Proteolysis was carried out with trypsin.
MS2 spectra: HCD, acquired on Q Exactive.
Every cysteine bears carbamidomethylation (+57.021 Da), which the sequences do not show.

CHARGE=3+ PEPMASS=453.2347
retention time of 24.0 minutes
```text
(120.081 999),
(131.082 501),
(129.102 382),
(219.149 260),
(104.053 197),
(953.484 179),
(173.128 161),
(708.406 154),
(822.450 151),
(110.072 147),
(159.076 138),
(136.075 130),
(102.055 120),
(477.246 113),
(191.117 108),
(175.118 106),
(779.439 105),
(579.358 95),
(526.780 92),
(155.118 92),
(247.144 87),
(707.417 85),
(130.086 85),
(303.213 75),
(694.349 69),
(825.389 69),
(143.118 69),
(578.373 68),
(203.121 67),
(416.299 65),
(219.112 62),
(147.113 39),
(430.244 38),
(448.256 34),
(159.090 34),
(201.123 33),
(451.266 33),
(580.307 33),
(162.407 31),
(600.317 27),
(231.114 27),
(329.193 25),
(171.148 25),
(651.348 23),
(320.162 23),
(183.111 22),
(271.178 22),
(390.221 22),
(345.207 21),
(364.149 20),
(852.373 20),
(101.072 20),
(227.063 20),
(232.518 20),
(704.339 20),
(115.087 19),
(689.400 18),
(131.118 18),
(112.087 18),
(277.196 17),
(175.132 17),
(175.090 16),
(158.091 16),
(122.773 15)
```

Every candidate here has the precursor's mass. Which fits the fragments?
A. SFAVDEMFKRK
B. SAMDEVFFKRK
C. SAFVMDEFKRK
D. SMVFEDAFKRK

Pick C, SAFVMDEFKRK. Totals of matched b and y ions: 6 for A, 5 for B, 10 for C and 3 for D.

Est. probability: 0.99
What each peak is:
ion	m/z
y1	147.113
y2	303.213
y4	578.373
y5	707.417
y6	822.450
y7	953.484
y7++	477.246
y8++	526.780
y9++	600.317
b2	159.076
y1-H2O	129.102
y1-NH3	130.086
y5-H2O++	345.207
a2	131.082
int AF-CO	191.117
int VM-CO	203.121
int AF	219.112
int FV-CO	219.149
int VM	231.114
int FV	247.144
E immonium	102.055
M immonium	104.053
R-NH3 immonium	112.087
F immonium	120.081
Likely interfering peptide: KAFTMAEYLRK (3+), giving y3 416.299, b4 448.256, y4 579.358, y5 708.406, y6 779.439